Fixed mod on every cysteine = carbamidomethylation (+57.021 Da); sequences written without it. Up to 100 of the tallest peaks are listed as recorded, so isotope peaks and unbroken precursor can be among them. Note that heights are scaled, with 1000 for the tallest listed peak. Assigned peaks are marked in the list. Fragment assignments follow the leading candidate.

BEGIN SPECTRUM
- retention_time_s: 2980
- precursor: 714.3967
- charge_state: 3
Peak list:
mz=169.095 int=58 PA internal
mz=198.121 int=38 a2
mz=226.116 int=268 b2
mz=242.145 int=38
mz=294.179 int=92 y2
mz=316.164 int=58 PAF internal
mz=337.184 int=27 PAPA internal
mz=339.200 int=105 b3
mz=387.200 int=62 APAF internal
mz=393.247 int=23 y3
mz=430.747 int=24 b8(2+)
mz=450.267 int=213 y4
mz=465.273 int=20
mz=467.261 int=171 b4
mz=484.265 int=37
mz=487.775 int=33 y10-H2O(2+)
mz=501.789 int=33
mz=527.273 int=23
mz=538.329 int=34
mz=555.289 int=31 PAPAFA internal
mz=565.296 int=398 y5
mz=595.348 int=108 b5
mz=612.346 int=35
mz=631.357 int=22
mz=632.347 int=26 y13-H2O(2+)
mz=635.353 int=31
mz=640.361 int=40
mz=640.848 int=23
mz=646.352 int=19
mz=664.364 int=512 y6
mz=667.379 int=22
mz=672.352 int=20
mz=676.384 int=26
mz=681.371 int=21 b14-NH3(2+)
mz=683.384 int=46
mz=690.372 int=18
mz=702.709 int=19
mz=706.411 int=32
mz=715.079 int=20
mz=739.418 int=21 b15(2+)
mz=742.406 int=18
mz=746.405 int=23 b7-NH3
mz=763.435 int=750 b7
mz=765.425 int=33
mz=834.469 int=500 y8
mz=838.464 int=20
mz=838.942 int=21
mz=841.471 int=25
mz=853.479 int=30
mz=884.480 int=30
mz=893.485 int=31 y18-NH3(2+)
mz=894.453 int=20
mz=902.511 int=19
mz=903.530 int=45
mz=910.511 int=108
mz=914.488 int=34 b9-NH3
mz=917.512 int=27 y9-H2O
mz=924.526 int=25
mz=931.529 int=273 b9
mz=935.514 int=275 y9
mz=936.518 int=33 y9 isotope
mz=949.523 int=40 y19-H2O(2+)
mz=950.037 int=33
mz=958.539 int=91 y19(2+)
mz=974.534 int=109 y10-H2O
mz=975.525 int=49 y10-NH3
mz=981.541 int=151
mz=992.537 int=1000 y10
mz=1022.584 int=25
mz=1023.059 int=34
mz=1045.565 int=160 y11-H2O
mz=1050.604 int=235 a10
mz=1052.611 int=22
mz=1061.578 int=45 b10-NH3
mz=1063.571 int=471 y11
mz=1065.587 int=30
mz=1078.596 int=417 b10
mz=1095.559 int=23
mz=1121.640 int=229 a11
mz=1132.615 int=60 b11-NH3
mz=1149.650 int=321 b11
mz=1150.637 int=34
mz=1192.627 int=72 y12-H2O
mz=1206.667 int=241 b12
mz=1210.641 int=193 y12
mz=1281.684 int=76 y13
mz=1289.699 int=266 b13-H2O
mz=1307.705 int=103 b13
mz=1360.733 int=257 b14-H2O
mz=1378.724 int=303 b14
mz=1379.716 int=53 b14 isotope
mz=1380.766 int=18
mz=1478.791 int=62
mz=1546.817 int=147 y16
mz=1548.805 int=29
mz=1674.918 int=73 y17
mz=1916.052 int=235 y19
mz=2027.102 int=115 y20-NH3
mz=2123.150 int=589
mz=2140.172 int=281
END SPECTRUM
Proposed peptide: PQLQKPAPAFAGTAVVN[+0.9840]GVFK (prob. 99%)
Molecular formula: C100H157N25O27
Calculated mass: 2140.1681 Da
Protein match: Peroxiredoxin 2 (Prx2, Q9V3P0)
Measured neutral mass: 2140.168 Da
Residues the ladder does not order: P1-Q2, P6-A7, F20-K21

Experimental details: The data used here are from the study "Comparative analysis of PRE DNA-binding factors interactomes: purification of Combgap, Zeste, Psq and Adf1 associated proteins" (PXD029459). The origin of the sample is Drosophila melanogaster. Sample details: strain: S2 cells; material: nuclear extract; extract: immunoprecipitation eluate. Proteins were digested with trypsin. MS used: Orbitrap Fusion Lumos.